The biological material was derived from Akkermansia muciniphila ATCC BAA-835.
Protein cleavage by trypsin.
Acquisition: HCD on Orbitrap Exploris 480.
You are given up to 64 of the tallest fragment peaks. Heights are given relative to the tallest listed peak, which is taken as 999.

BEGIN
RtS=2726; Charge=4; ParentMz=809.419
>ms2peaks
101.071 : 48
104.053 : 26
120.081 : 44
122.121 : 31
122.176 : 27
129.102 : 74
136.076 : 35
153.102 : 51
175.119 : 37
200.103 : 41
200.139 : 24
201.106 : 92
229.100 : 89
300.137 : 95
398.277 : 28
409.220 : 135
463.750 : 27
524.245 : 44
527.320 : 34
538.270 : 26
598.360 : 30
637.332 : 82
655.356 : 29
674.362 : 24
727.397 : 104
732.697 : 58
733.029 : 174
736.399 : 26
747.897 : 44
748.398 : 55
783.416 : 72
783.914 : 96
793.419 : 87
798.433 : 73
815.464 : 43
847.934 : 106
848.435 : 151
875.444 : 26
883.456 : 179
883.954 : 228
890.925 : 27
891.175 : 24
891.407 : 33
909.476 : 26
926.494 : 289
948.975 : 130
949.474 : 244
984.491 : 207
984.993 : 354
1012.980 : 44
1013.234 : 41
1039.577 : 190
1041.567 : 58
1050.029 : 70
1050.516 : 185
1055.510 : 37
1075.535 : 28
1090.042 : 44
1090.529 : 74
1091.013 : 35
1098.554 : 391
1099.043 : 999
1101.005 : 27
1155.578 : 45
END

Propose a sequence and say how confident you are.
AKVVEAEAQIPMAMAEAFRNGNLGVLDYAR
Match confidence: 99%

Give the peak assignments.
1099.043 b21-H2O++, 984.993 y18++ isotope, 926.494 b9, 949.474 y17++ isotope, 883.954 y16++ isotope, 984.491 y18++, 1039.577 b10, 883.456 y16++, 848.435 y15++ isotope, 409.220 y3, 948.975 y17++, 847.934 y15++, 727.397 b7, 783.914 y14++ isotope, 300.137 internal PMA, 201.106 internal PM-CO, 229.100 internal PM, 793.419 y7, 637.332 y5, 798.433 b8, 783.416 y14++, 732.697 y20+++, 748.398 y13++ isotope, 101.071 imm Q, 747.897 y13++, 120.081 imm F, 524.245 y4, 200.103 internal AQ, 175.119 y1, 136.076 imm Y, 527.320 b5, 598.360 b6, 398.277 b4, 463.750 b9++, 736.399 y6, 909.476 b9-NH3, 104.053 imm M, 200.139 b2, 674.362 y12++

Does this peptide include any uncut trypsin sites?
2, C-terminal to K2 and R19.

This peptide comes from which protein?
Flotillin-like protein FloA (floA, B2UQ16), residues 295 to 324.

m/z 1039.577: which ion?
m/z 1039.577: b10, the first 10 residues (AKVVEAEAQI), charge 1+.